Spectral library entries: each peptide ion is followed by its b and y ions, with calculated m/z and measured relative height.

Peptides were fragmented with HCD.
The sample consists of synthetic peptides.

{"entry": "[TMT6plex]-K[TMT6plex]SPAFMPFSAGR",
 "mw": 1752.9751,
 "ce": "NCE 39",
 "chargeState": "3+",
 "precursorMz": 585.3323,
 "mz": [421.779, 634.331, 495.313, 175.119, 560.833, 337.734, 390.210, 537.278, 1080.530, 587.428, 765.371, 842.550, 989.618, 294.218, 912.440, 1167.562, 303.178, 674.460, 232.140, 317.669, 983.477, 386.260, 1120.659, 771.513, 682.894],
 "intensity": [100, 86, 81, 57, 44, 37, 27, 24, 22, 19, 17, 16, 16, 15, 15, 12, 11, 11, 10, 8, 8, 7, 5, 3, 2],
 "assignment": ["b4^2+", "y6", "b5^2+", "y1", "b6^2+", "b2^2+", "y4", "y5", "y10", "b1", "y7", "b4", "b5", "b1^2+", "y8", "y11", "y3", "b2", "y2", "y6^2+", "y9", "b3^2+", "b6", "b3", "b8^2+"]}

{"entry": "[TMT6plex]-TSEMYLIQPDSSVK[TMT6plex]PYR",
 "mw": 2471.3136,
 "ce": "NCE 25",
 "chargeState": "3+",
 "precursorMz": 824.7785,
 "mz": [533.316, 639.356, 841.396, 954.480, 1277.705, 678.333, 1067.564, 703.385, 435.235, 759.927, 1195.623, 1019.550, 547.292, 175.119, 331.218, 816.470, 396.750, 792.493, 1065.625, 1149.608, 1405.764, 1407.703, 446.284, 898.001, 963.521, 1071.559, 489.800, 1180.652, 418.250, 891.561, 978.593],
 "intensity": [100, 45, 39, 38, 26, 20, 18, 17, 12, 11, 10, 9, 8, 6, 6, 5, 4, 4, 4, 4, 4, 4, 3, 3, 3, 3, 2, 2, 1, 1, 1],
 "assignment": ["y7^2+", "y9^2+", "b5", "b6", "y9", "b4", "b7", "y10^2+", "y3", "y11^2+", "b8", "b14^2+", "b3", "y1", "b1", "y12^2+", "y4^2+", "y4", "y7", "b16^2+", "y10", "b10", "y5^2+", "y13^2+", "y14^2+", "y16^2+", "y6^2+", "y8", "b2", "y5", "y6"]}

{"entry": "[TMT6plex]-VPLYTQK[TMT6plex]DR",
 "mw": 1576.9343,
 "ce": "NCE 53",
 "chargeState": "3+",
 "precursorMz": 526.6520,
 "mz": [329.239, 175.119, 539.375, 426.291, 290.146, 625.359, 702.419, 876.510, 1039.573, 520.290],
 "intensity": [100, 71, 15, 11, 6, 3, 3, 2, 2, 1],
 "assignment": ["b1", "y1", "b3", "b2", "y2", "y8^2+", "b8^2+", "y5", "y6", "y6^2+"]}

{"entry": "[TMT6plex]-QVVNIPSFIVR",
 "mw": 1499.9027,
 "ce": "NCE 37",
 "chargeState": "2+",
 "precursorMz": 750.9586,
 "mz": [358.229, 670.409, 783.493, 175.119, 457.297, 718.425, 1143.688, 1044.620, 556.366, 945.552, 831.509, 967.577, 1114.646, 1326.798, 274.187, 387.271, 534.340, 1227.730, 621.372],
 "intensity": [100, 87, 76, 59, 59, 49, 49, 44, 34, 34, 15, 12, 12, 11, 7, 4, 4, 4, 2],
 "assignment": ["b1", "b4", "b5", "y1", "b2", "y6", "y10", "y9", "b3", "y8", "y7", "b7", "b8", "b10", "y2", "y3", "y4", "b9", "y5"]}

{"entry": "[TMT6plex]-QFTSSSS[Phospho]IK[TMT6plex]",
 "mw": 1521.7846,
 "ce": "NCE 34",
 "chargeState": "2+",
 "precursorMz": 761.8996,
 "mz": [376.276, 358.229, 606.345, 489.360, 505.297, 780.409, 693.377],
 "intensity": [100, 86, 52, 50, 44, 19, 15],
 "assignment": ["y1", "b1", "b3", "y2", "b2", "b5", "b4"]}

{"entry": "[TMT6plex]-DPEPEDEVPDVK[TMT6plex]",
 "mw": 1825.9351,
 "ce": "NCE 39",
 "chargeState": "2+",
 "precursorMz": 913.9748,
 "mz": [345.197, 475.344, 687.424, 571.292, 376.276, 912.415, 1041.457, 442.250, 786.492, 915.535, 1140.526, 1256.657, 590.371, 797.388, 1030.562, 1352.605, 1482.753],
 "intensity": [100, 65, 64, 32, 31, 15, 12, 7, 6, 4, 4, 4, 3, 3, 2, 2, 2],
 "assignment": ["b1", "y2", "y4", "b3", "y1", "b6", "b7", "b2", "y5", "y6", "b8", "y9", "y3", "b5", "y7", "b10", "y11"]}

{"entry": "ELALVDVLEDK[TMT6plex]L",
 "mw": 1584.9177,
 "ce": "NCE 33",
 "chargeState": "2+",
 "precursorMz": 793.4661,
 "mz": [1060.609, 846.513, 314.171, 733.429, 1159.677, 489.360, 604.387, 945.582, 243.134, 427.255, 641.350, 526.324, 1272.761, 740.419, 1343.798, 132.102, 473.295],
 "intensity": [100, 84, 73, 65, 46, 38, 32, 32, 30, 30, 15, 12, 9, 7, 6, 2, 2],
 "assignment": ["y7", "y5", "b3", "y4", "y8", "y2", "y3", "y6", "b2", "b4", "b6", "b5", "y9", "b7", "y10", "y1", "y6^2+"]}

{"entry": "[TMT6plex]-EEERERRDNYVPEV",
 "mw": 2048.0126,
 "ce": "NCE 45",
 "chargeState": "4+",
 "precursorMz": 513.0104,
 "mz": [521.262, 488.255, 481.909, 118.086, 536.264, 359.213, 405.553, 617.298, 443.895, 344.182, 387.203, 781.390, 451.724, 564.276, 569.287, 529.775, 722.361],
 "intensity": [100, 47, 46, 35, 28, 20, 17, 16, 15, 11, 11, 9, 7, 7, 7, 4, 4],
 "assignment": ["y12^3+", "b2", "b9^3+", "y1", "b10^3+", "b1", "b7^3+", "b3", "b8^3+", "y3", "b4^2+", "y12^2+", "b5^2+", "y13^3+", "b11^3+", "b6^2+", "b9^2+"]}

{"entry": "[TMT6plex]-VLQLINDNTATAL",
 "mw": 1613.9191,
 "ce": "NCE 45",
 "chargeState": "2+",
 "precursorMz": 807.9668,
 "mz": [570.381, 683.465, 442.323, 329.239, 796.549, 1025.619, 132.102, 203.139, 910.592],
 "intensity": [100, 65, 34, 29, 14, 5, 4, 4, 4],
 "assignment": ["b3", "b4", "b2", "b1", "b5", "b7", "y1", "y2", "b6"]}